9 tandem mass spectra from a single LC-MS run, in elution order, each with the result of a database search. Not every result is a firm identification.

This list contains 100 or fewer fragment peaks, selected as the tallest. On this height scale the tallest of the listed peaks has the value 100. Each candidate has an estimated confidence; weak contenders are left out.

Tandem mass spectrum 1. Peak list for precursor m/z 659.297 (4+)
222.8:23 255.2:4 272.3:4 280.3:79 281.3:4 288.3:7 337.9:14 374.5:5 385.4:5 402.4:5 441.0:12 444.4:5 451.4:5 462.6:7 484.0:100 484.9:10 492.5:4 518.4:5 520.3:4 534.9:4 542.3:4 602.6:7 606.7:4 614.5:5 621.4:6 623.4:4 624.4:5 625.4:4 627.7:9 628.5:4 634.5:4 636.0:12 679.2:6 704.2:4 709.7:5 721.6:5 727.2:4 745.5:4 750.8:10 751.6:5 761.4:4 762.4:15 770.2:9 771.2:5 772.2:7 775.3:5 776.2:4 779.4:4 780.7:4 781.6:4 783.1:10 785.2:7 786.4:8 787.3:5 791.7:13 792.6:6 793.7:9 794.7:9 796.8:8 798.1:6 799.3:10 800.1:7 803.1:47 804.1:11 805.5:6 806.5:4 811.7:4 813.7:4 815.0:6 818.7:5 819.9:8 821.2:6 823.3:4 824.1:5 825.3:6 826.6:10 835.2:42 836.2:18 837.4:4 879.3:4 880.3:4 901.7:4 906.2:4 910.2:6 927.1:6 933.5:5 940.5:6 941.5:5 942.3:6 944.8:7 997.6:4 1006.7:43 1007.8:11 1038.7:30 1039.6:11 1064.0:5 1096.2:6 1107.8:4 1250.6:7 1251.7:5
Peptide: not identified

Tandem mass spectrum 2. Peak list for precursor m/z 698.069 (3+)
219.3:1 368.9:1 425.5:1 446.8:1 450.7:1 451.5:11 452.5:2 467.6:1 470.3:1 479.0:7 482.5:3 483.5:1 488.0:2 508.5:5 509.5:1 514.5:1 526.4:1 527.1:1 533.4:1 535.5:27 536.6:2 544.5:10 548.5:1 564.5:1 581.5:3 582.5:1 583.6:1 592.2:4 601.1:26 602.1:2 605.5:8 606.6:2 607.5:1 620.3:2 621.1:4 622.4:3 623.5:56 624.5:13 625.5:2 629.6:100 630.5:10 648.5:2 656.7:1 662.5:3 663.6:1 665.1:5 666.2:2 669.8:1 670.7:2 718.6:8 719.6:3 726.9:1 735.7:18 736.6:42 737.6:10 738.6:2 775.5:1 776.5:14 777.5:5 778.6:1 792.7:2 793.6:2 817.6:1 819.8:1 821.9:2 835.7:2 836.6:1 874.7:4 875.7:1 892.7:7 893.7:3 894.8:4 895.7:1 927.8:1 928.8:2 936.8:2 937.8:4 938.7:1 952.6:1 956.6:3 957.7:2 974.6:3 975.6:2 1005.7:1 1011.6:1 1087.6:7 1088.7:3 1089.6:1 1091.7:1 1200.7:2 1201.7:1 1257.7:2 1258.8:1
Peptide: (+304.21)-NNENPTLLGVLN(+0.98)GK(+304.21) [almost certain, 98%]
Mods: an iTRAQ 8-plex tag on the N-terminus, deamidation on N12 and an iTRAQ 8-plex tag on K14
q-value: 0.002
Marked peaks:
  629.6 b9^2+
  623.5 y3
  736.6 y4
  535.5 b7-H2O^2+
  601.1 b8^2+
  735.7 b11^2+
  776.5 b4
  624.5 y3 iso1
  451.5 y1
  737.6 y4 iso1
  544.5 b7^2+
  718.6 y4-H2O
  605.5 y3-H2O
  1087.6 b7
  892.7 y6
  777.5 b4 iso1
  508.5 y2
  874.7 y6-H2O
  662.5 b3
  893.7 y6 iso1
  1088.7 b7 iso1
  974.6 b6
  956.6 b6-H2O
  606.6 y3-H2O iso1
  1200.7 b8
  1257.7 b9
  835.7 y5
  452.5 y1 iso1
  975.6 b6 iso1
  957.7 b6-H2O iso1
  1258.8 b9 iso1
  1201.7 b8 iso1
  875.7 y6-H2O iso1
  509.5 y2 iso1
  836.6 y5 iso1
  663.6 b3 iso1

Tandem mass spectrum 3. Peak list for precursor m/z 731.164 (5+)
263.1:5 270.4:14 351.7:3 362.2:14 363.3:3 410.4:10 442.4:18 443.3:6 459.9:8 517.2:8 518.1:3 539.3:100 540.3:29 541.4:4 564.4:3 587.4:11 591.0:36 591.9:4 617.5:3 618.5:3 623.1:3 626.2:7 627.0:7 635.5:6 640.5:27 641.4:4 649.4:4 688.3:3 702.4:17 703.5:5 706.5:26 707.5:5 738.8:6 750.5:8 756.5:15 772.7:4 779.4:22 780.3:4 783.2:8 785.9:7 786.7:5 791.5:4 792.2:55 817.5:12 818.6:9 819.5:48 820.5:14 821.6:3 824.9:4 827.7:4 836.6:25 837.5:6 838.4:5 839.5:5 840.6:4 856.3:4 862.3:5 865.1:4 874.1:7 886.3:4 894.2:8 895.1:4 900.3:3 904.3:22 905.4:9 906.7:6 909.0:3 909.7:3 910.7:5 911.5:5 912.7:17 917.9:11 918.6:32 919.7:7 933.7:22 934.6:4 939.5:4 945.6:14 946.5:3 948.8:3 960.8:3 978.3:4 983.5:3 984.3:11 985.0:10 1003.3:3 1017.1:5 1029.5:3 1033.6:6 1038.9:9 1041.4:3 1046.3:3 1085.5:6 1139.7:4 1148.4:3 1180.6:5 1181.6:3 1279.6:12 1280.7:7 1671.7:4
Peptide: (+304.21)-SGDAAIVDM(+15.99)VPGK(+304.21)PM(+31.99)C(+57.02)VESFSDYPPLGR [more likely than not, 80%]; else something unlisted [less likely, 20%]
Marked peaks:
  539.3 y5
  792.2 y18^3+
  819.5 b6
  591.0 b9^2+
  918.6 b7
  540.3 y5 iso1
  640.5 b10^2+
  706.5 b5
  836.6 y14-H2O^2+
  933.7 b13^2+
  442.4 y4
  702.4 y6
  270.4 y5^2+
  820.5 b6 iso1
  945.6 y22^3+
  817.5 y7
  1279.6 b10
  410.4 b6^2+
  894.2 y15^2+
  1280.7 b10 iso1
  919.7 b7 iso1
  635.5 b4
  443.3 y4 iso1
  703.5 y6 iso1
  707.5 b5 iso1
  1180.6 b9
  1671.7 y14-H2O
  617.5 b4-H2O
  564.4 b3
  1181.6 b9 iso1

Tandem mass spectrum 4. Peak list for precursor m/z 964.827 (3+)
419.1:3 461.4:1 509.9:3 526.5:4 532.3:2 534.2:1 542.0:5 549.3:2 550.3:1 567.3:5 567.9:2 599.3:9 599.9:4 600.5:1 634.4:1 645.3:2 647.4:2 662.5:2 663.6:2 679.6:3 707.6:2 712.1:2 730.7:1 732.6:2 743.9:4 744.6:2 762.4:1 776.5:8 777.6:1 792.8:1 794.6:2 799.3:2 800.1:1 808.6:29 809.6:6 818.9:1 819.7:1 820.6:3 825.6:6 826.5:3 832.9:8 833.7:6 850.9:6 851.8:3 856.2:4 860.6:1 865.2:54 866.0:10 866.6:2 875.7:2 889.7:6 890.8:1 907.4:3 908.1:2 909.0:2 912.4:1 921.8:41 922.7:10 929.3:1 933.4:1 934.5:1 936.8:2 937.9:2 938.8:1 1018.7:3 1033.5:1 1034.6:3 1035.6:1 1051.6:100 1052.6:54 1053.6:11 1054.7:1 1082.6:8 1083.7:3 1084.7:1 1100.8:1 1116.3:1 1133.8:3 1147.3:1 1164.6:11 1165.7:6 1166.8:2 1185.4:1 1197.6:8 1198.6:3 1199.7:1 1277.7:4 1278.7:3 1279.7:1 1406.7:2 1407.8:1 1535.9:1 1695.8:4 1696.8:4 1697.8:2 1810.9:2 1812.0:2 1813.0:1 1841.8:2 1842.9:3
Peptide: (+304.21)-RVFIM(+15.99)DN(+0.98)C(+57.02)EELIPEYLNFIR [almost certain, 99%]
Mods: an iTRAQ 8-plex tag on the N-terminus, oxidation on M5, deamidation on N7 and carbamidomethylation on C8
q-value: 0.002
Marked peaks:
  1051.6 y8
  865.2 b11^2+
  1052.6 y8 iso1
  921.8 b12^2+
  808.6 b10^2+
  1164.6 y9
  599.3 b7^2+
  1082.6 b6
  1197.6 b7
  1165.7 y9 iso1
  825.6 y6
  542.0 b6^2+
  1277.7 y10
  1696.8 y13 iso1
  526.5 y8^2+
  743.9 b9^2+
  1695.8 y13
  1083.7 b6 iso1
  820.6 b4
  1198.6 b7 iso1
  826.5 y6 iso1
  1278.7 y10 iso1
  1841.8 b12
  1812.0 y14 iso1
  1810.9 y14

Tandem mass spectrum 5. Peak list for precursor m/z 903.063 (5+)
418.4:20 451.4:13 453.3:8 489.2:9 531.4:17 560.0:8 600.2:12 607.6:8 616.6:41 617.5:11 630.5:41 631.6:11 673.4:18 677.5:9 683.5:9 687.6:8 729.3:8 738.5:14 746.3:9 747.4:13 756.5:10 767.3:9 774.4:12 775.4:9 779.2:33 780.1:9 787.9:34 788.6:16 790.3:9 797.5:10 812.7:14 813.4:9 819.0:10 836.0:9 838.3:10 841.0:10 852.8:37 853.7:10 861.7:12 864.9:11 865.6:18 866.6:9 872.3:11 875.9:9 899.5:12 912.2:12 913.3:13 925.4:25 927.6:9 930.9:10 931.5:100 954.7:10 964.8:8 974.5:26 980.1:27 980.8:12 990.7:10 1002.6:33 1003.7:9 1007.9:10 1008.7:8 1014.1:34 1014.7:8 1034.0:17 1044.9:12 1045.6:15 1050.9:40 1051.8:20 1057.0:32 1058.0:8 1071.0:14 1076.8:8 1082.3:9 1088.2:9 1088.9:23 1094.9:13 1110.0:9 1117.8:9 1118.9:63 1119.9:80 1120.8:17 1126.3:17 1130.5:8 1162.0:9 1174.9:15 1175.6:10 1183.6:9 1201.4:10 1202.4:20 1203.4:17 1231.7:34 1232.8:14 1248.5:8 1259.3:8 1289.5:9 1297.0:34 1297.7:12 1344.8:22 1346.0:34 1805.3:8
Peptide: (+304.21)-LLVGSTDQLLETFTPPEEPTLQPAHW(+31.99)LEVSEEERQR [about even, 60%]; else something unlisted [about even, 40%]
Marked peaks:
  1118.9 y18^2+ or b8
  616.6 b9^2+
  630.5 b3
  1297.0 y21^2+
  1231.7 b9
  1057.0 y26^3+
  980.1 y24^3+
  1344.8 b10
  418.4 b1
  531.4 b2
  1174.9 y29^3+ or y19-H2O^2+
  1232.8 b9 iso1
  774.4 b5
  631.6 b3 iso1
  990.7 b7
  756.5 b5-H2O
  1183.6 y19^2+
  1248.5 y20^2+
  687.6 b4
  1805.3 b14-H2O
  560.0 b8^2+

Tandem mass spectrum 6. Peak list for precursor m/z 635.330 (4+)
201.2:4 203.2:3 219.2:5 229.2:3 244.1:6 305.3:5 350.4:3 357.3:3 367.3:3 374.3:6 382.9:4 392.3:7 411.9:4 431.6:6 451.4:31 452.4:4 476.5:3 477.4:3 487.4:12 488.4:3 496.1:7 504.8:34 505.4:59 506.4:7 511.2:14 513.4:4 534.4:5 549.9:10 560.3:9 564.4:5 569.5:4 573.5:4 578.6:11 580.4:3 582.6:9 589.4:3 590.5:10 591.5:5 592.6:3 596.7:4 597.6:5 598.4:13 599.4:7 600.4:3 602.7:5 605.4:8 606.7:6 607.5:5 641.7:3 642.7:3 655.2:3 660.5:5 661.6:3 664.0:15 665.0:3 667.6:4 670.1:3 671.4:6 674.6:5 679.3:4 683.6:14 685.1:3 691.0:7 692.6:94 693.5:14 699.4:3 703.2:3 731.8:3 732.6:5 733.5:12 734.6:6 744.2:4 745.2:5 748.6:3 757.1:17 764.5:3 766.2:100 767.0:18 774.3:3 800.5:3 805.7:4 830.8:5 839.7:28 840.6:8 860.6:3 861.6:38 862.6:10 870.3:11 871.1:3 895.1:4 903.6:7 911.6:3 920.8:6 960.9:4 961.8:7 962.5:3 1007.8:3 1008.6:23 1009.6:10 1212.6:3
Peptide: not identified

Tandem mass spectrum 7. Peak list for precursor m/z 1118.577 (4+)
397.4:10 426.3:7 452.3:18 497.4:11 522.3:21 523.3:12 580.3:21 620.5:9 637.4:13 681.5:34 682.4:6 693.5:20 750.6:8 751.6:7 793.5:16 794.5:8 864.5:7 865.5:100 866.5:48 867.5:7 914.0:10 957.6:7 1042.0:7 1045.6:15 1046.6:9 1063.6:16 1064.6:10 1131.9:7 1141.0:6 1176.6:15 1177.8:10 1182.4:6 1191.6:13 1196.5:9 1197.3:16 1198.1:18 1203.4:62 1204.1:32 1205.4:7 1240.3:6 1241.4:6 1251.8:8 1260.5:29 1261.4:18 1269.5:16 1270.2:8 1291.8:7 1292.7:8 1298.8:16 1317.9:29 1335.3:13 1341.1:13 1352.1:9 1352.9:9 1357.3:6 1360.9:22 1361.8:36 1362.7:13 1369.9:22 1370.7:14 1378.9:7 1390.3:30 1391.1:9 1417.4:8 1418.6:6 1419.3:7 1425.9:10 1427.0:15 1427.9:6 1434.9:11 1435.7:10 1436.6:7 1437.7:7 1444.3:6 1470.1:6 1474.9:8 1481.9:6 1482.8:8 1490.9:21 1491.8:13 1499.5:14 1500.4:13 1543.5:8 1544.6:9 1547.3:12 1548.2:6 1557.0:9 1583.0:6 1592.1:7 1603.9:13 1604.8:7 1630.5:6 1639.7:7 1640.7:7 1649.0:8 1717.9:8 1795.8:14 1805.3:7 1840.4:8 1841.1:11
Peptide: (+304.21)-FQLGDPTLNALEIW(+31.99)GAEYQESNALLLRPSDRDFLSR [more likely than not, 80%]; else something unlisted [less likely, 20%]
Marked peaks:
  865.5 b5
  1203.4 y31^3+
  866.5 b5 iso1
  1361.8 y11 or b10
  681.5 y11^2+ or b10^2+
  580.3 b2
  522.3 y4
  693.5 b3
  452.3 b1
  1269.5 y22^2+
  793.5 y6
  1063.6 b7
  1045.6 b7-H2O
  1176.6 b8
  1499.5 y25^2+ or b24^2+
  1603.9 b12
  637.4 y5
  1434.9 y24^2+
  1064.6 b7 iso1
  397.4 y6^2+
  1177.8 b8 iso1
  1425.9 y24-H2O^2+
  1046.6 b7-H2O iso1
  750.6 b4
  1474.9 y12 or b11
  794.5 y6 iso1
  1604.8 b12 iso1
  1205.4 y20^2+

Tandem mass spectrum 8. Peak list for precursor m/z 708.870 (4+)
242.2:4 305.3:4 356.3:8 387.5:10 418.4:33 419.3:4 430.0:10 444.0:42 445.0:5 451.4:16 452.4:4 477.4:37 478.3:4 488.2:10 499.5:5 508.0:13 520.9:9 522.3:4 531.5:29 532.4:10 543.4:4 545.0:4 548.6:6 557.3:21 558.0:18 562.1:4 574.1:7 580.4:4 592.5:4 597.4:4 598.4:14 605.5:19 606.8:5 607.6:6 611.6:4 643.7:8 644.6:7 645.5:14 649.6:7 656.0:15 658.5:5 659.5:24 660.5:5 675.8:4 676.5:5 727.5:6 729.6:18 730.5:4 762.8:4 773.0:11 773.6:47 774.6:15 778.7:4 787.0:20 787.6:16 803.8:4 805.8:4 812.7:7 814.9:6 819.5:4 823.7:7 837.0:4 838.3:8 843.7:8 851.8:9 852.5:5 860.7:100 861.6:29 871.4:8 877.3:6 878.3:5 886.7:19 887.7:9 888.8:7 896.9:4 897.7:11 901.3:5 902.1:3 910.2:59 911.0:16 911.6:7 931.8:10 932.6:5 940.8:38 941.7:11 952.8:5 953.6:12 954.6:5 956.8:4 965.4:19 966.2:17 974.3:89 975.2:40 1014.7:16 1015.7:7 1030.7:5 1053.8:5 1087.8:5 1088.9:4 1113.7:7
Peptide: no peptide assigned

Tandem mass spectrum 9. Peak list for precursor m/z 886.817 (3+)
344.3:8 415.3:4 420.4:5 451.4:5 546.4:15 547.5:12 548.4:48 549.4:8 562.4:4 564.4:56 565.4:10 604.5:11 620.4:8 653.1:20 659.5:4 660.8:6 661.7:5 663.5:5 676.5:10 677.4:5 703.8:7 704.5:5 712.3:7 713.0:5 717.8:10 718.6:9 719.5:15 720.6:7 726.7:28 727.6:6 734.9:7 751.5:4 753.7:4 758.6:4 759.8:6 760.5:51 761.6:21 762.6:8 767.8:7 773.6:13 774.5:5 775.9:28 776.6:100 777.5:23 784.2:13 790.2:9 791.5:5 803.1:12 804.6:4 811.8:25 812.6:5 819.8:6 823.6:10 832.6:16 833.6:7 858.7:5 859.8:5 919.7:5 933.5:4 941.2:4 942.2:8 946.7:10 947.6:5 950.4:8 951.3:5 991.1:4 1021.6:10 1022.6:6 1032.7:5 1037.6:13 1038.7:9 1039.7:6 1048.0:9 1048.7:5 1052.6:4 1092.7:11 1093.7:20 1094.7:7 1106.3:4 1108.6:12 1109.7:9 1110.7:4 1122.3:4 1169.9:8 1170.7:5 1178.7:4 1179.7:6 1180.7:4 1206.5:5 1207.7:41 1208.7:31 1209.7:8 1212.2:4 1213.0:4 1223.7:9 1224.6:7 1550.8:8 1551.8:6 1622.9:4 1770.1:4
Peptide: (+304.21)-DSIVLNFNPFVAFNPDP(+15.99)K(+304.21) [about even, 50%]; else (+304.21)-DSIVLNFNPFVAFNP(+15.99)DPK(+304.21) [less likely, 25%]; else something unlisted [less likely, 25%]
Marked peaks for the first candidate:
  564.4 y2
  1207.7 y8 or b8
  775.9 b11^2+
  726.7 y10^2+ or b10^2+
  811.8 b12^2+
  1093.7 b7
  653.1 b9^2+
  832.6 b5
  719.5 b4
  546.4 y2-H2O
  1037.6 y6
  1108.6 y7
  604.5 y8^2+ or b8^2+
  946.7 b6
  565.4 y2 iso1
  1038.7 y6 iso1
  1048.0 b16^2+
  1109.7 y7 iso1
  942.2 b14^2+
  620.4 b3
  1550.8 b11
  720.6 b4 iso1
  833.6 b5 iso1
  1094.7 b7 iso1
  1179.7 a8
  1551.8 b11 iso1
  420.4 b1
  451.4 y1
  947.6 b6 iso1
  758.6 y4-H2O

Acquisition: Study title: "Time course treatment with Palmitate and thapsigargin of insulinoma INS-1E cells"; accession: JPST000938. Organism: Rattus rattus. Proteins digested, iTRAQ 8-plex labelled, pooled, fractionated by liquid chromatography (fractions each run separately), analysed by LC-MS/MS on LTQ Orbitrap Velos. Experimental condition: material: INS-1E insulinoma cells; strain: INS-1E. Digestion of the proteins employed trypsin. The fragmentation method was CID, and the measurements were made on LTQ Orbitrap Velos. Fragment m/z values are accurate only to about 0.5.